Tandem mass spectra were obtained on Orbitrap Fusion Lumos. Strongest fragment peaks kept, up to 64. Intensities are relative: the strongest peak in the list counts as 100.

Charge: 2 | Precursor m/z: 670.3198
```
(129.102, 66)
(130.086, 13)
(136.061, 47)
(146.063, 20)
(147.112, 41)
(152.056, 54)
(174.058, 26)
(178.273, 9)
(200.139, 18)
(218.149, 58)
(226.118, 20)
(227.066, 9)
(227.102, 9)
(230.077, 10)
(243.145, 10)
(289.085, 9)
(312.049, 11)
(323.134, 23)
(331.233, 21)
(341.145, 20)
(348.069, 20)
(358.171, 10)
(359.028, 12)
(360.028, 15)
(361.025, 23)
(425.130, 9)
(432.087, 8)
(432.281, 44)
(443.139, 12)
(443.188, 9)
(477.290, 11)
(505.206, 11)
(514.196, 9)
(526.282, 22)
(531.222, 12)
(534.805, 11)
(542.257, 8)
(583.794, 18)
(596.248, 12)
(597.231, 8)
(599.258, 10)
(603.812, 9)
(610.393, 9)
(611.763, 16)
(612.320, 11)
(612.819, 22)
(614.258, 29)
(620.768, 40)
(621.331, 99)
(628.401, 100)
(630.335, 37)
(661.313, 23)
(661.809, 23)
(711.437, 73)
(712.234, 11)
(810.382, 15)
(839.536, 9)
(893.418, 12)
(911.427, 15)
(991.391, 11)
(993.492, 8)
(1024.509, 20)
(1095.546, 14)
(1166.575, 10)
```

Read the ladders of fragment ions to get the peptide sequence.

Precursor m/z = 670.3198, charge = 2+, neutral mass = 1338.625 Da.

The y ions, taken from the C-terminus, build up from water plus a proton (19.018):
y1 147.112: +128.094 = K
y2 218.149: +71.037 = A
y3 331.233: +113.084 = L/I
y4 432.281: +101.048 = T
y6 628.401: +196.120 = possibly P + V
y ion 1166.575: +538.174 = a gap, left open
The last y ion falls 173.06 short of MH+, which corresponds to M with the terminal +42.01

b ions in order from the N-terminus, measured from a proton (1.007):
b1 174.058: +173.051 = M with the terminal +42.01
b2 289.085: +115.027 = D
b4 531.222: +242.137 = possibly E + L/I, or K + N
b5 712.234: +181.012 = T(+79.97)

Partial sequence: [+42.0106]-MD[242.137 Da]T[+79.9663][196.120 Da]TLAK. L = Leu or Ile.

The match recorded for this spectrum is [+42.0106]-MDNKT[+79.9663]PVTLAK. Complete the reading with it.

The gap of 242.137 is NK, calculated 242.138.
The gap of 196.120 is PV, calculated 196.121.
Calculated mass 1338.625 Da; observed 1338.625 Da.

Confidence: 99%
What each peak is: y6 (628.401); precursor-H3PO4++ (621.331); y7-H3PO4 (711.437); y1-H2O (129.102); y2 (218.149); y4 (432.281); y1 (147.112); b5-H3PO4 (614.258); b1 (174.058); precursor-NH3++ (661.809); precursor-H2O++ (661.313); y9++ (526.282); y3 (331.233); a1 (146.063); b9-H3PO4 (1024.509); y2-H2O (200.139); y10++ (583.794); b7-H3PO4 (810.382); b8-H3PO4 (911.427); b10-H3PO4 (1095.546); y1-NH3 (130.086); b4 (531.222); b8-H2O (991.391); b8++ (505.206); y9-H3PO4++ (477.290); y10-H3PO4++ (534.805); b5 (712.234); y10 (1166.575); int(DNK) (358.171); int(DN) (230.077); int(NK) (243.145); y8-H3PO4 (839.536); b2 (289.085); y6-H2O (610.393); b4-NH3 (514.196)